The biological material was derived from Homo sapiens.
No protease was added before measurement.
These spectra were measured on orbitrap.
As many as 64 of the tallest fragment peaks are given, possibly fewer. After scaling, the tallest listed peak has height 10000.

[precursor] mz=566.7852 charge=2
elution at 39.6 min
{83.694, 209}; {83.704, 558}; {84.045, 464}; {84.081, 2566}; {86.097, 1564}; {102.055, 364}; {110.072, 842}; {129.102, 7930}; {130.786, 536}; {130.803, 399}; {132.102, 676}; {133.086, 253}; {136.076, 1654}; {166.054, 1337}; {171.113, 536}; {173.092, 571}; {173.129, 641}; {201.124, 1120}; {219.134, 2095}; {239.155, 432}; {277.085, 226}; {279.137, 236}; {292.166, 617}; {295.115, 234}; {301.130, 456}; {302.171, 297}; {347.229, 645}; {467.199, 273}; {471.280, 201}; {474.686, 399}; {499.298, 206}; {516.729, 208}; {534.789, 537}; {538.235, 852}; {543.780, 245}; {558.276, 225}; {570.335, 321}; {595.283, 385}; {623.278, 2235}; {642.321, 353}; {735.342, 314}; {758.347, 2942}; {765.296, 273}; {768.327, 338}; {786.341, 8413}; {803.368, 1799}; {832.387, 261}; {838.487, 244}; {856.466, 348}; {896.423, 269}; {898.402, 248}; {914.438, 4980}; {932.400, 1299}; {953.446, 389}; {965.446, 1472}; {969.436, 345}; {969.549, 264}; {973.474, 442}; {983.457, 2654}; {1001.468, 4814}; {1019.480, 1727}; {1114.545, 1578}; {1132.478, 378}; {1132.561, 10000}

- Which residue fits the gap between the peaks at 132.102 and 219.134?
  The peaks are 87.032 apart, matching serine (S) with residue mass 87.032.

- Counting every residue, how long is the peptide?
  Its length is 9 residues.

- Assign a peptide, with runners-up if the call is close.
  ERSSYYKSL, probability 0.99

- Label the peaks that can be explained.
  132.10 y_1+ | 219.13 y_2+ | 347.23 y_3+ | 623.28 b_5+ | 786.34 b_6+ | 914.44 b_7+ | 1001.47 b_8+ | 201.12 y_2-H2O+ | 768.33 b_6-H2O+ | 896.42 b_7-H2O+ | 983.46 b_8-H2O+ | 102.06 a_1+ | 595.28 a_5+ | 758.35 a_6+ | 973.47 a_8+ | 558.28 precursor-NH3++ | 1132.56 precursor+ | 292.17 YK internal | 84.05 imm E-H2O | 84.08 imm K-NH3 | 86.10 imm L/I | 136.08 imm Y

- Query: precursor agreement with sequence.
  By calculation the m/z is 566.7853, which means an error of -0.2 ppm.